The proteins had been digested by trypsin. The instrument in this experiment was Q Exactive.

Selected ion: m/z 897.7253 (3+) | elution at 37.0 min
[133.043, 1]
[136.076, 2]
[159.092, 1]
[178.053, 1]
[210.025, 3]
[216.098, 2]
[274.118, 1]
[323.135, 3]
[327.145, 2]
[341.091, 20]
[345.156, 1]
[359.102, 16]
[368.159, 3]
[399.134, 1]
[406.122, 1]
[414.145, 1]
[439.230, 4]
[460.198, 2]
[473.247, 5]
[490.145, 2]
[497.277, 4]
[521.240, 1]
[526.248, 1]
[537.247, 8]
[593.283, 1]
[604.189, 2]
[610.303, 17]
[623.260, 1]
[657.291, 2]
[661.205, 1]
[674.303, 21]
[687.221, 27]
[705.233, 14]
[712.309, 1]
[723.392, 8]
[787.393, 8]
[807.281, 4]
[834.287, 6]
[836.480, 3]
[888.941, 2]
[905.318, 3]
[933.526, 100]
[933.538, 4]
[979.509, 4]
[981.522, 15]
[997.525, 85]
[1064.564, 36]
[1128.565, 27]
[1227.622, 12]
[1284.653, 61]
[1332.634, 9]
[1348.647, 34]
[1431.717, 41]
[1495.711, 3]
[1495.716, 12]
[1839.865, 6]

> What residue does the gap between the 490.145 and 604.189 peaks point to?
Gap: 114.044 | Match: asparagine (N) | Residue mass: 114.043

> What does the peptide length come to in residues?
It has 22 residues.

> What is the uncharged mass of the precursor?
The calculation (m/z − 1.00728) × 3 returns 2690.154 Da.

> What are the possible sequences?
[Gln->pyro-Glu]-QSC[Carbamidomethyl]MNTFASWFGYMPLIHSQM[Oxidation]R
Probability correct: 0.99
Runners-up: nothing close

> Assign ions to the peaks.
imm(C(cam)) 133.043; imm(Y) 136.076; imm(W) 159.092; int. NT 216.098; int. SW 274.118; int. ASW-H2O 327.145; b3-H2O 341.091; int. ASW 345.156; b3 359.102; int. FGY 368.159; int. C[Carbamidomethyl]MN 406.122; y4-CH4SO 473.247; b4 490.145; y4 537.247; b5 604.189; y5-CH4SO 610.303; y5 674.303; b6-H2O 687.221; b6 705.233; y6-CH4SO 723.392; y6 787.393; b7-H2O 834.287; y7-CH4SO 836.480; b8-H2O 905.318; y8-CH4SO 933.526; y8-H2O 979.509; y8 997.525; y9-CH4SO 1064.564; y9 1128.565; y11-CH4SO 1284.653; y11 1348.647; y12-CH4SO 1431.717; y12 1495.716; y15 1839.865

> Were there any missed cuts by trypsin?
Missed sites: 0.